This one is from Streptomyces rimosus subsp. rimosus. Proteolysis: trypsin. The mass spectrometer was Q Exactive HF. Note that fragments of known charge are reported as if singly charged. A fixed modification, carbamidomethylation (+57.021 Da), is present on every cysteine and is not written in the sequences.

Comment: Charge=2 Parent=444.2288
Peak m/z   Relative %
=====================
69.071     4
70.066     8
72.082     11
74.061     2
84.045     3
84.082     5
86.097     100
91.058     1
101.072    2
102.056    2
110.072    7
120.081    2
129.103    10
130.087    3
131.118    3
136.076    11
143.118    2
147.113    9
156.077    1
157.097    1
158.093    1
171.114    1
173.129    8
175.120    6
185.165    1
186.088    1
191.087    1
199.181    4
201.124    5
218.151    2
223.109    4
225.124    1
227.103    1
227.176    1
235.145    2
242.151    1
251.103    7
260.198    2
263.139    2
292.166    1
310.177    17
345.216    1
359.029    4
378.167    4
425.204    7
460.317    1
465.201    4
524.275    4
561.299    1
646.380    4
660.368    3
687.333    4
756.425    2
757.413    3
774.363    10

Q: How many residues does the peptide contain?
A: A total of 7 residues.

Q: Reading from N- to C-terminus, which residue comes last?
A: Lysine, i.e. K.

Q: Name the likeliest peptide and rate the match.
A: ISYVDYK
Match confidence: 99%

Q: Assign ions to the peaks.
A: 72.082 [Imm-V] | 84.082 [Imm-K-NH3] | 86.097 [Imm-L/I] | 129.103 [y1-H2O] | 130.087 [y1-NH3] | 136.076 [Imm-Y] | 147.113 [y1] | 173.129 [a2] | 201.124 [b2] | 223.109 [internal SY-CO] | 235.145 [internal YV-CO] | 251.103 [internal SY] | 263.139 [internal YV] | 292.166 [y2-H2O] | 310.177 [y2] | 378.167 [internal YVD] | 425.204 [y3] | 465.201 [internal SYVD] | 524.275 [y4] | 687.333 [y5] | 774.363 [y6]